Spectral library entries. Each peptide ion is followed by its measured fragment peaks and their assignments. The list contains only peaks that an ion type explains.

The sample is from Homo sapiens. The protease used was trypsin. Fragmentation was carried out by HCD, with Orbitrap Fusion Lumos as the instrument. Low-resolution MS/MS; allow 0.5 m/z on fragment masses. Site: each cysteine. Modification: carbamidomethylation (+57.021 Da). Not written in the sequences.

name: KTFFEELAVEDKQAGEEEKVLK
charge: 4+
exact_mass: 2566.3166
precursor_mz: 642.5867
213.11|23% "b2-17"
260.16|55% "y2"
359.27|25% "y3"
487.29|23% "y4"
524.27|22% "b4"
630.11|21% "y11^2"
653.35|47% "b5"
654.24|20% "b5 iso1"
687.54|32% "y12^2"
745.39|31% "y6"
751.88|52% "y13^2"
764.37|41% "b6-18"
765.38|20% "b6-18 iso1"
782.41|100% "b6"
801.47|30% "y14^2"
837.44|31% "y15^2"
895.43|45% "b7"
931.52|45% "y8"
932.54|23% "y8 iso1"
966.48|34% "b8"
1002.50|40% "y9"
1113.54|28% "y10-17"
1130.60|26% "y10"
$$$$
Estimated probability: 99%